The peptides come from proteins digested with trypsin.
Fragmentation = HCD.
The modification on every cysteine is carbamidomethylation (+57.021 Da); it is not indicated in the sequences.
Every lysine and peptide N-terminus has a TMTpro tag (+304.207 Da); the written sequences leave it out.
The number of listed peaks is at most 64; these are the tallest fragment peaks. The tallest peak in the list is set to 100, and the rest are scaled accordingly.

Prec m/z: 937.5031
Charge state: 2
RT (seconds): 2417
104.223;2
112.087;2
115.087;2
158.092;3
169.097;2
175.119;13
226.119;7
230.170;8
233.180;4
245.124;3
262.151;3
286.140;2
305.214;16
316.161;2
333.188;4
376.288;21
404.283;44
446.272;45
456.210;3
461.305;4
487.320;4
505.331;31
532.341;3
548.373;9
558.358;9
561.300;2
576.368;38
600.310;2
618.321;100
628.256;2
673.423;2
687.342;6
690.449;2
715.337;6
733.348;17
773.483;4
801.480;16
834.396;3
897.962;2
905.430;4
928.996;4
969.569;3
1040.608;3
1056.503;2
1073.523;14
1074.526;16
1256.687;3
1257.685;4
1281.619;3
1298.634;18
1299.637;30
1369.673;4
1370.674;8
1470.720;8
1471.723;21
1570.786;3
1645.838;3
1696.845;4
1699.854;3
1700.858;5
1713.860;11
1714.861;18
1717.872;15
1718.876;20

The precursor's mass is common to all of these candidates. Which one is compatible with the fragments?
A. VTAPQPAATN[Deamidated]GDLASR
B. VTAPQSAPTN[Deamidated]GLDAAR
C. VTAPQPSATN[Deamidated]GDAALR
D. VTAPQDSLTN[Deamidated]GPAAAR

Option A. Matching the b and y ions to the spectrum gives 21 for A, 11 for B, 11 for C and 11 for D.

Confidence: 99%
Fragment annotation: {"R-NH3 immonium": 112.087, "y1-NH3": 158.092, "int. AP": 169.097, "y1": 175.119, "int. PQ": 226.119, "y2-NH3": 245.124, "y2": 262.151, "int. GDL": 286.140, "cleaved tag": 305.214, "y3-NH3": 316.161, "y3": 333.188, "a1": 376.288, "b1": 404.283, "y4": 446.272, "int. PAATN[Deamidated]": 456.210, "b2-H2O": 487.320, "b2": 505.331, "a3": 548.373, "b3-H2O": 558.358, "y5": 561.300, "b3": 576.368, "y6-H2O": 600.310, "y6": 618.321, "b4": 673.423, "y7-H2O": 715.337, "y7": 733.348, "a5": 773.483, "b5": 801.480, "y8": 834.396, "y9": 905.430, "p-NH3^2": 928.996, "b7": 969.569, "b8": 1040.608, "y11-NH3": 1056.503, "y11": 1073.523, "y11 M+1": 1074.526, "b10": 1256.687, "b10 M+1": 1257.685, "y13-NH3": 1281.619, "y13": 1298.634, "y14": 1369.673, "y15": 1470.720}